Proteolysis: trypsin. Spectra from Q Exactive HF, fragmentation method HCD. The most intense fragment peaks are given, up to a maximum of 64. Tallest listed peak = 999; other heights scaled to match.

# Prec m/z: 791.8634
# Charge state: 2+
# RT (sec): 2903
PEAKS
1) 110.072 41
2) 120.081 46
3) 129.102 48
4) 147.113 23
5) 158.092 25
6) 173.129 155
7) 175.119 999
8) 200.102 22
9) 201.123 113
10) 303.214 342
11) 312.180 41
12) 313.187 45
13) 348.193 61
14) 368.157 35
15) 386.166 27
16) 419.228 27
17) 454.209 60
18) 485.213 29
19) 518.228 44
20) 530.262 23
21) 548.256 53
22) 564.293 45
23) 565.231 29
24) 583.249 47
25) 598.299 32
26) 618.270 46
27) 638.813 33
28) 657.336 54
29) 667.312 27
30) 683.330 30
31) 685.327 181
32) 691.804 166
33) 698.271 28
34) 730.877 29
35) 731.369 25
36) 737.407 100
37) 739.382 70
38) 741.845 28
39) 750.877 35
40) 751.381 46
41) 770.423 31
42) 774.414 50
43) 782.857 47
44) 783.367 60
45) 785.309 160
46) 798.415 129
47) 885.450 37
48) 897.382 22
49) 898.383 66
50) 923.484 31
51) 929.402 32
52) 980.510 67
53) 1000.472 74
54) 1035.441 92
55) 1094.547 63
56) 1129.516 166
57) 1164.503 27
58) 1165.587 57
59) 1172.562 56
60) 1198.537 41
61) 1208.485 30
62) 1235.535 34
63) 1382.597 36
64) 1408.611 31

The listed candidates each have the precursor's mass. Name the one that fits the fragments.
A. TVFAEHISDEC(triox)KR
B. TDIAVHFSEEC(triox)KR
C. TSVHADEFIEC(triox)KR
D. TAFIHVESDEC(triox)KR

TVFAEHISDEC(triox)KR, choice A. Counting the matched b and y ions gives 23 for A, 7 for B, 7 for C and 11 for D.

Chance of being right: 90%
Annotation: 110.072 [H immonium], 120.081 [F immonium], 158.092 [y1-NH3], 173.129 [a2], 175.119 [y1], 201.123 [b2], 303.214 [y2], 348.193 [b3], 419.228 [b4], 454.209 [y3], 485.213 [int. FAEH], 518.228 [y8^2], 530.262 [b5-H2O], 565.231 [y4-H2O], 583.249 [y4], 618.270 [y10^2], 657.336 [a6], 667.312 [b6-H2O], 685.327 [b6], 691.804 [y11^2], 698.271 [y5], 770.423 [a7], 782.857 [precursor-H2O^2], 785.309 [y6], 798.415 [b7], 885.450 [b8], 898.383 [y7], 1000.472 [b9], 1035.441 [y8], 1129.516 [b10], 1164.503 [y9], 1235.535 [y10], 1382.597 [y11], 1408.611 [b12]